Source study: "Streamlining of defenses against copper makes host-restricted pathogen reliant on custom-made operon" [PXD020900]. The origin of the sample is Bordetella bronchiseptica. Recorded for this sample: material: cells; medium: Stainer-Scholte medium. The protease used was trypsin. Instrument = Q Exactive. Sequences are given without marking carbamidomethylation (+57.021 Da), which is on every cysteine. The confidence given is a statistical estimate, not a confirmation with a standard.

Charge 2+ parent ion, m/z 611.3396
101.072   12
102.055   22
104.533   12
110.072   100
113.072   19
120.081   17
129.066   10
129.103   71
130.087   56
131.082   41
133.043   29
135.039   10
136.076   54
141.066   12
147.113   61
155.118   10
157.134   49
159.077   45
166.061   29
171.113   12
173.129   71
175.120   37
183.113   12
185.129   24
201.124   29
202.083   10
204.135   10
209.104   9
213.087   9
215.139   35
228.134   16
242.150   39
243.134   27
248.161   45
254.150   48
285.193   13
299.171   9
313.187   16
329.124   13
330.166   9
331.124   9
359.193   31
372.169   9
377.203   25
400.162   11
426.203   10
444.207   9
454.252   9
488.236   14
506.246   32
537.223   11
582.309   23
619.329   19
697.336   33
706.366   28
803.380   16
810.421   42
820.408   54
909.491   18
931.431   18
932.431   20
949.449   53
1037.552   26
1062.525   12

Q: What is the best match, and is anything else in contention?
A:
- ALGAVLDQAHAR | firm, 99%

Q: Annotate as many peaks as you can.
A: immonium Q = 101.07, immonium H = 110.07, a2 = 157.13, y1 = 175.12, b2 = 185.13, internal GAV = 228.13, b3 = 242.15, a4 = 285.19, b4 = 313.19, y4 = 454.25, y5 = 582.31, y6 = 697.34, y7 = 810.42, y8 = 909.49, y10 = 1037.55

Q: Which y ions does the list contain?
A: y1, y4, y5, y6, y7, y8 and y10.

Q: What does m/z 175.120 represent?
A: The m/z 175.120 peak is y1, meaning the last residue (R), charge 1+.

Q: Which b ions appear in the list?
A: b2, b3 and b4.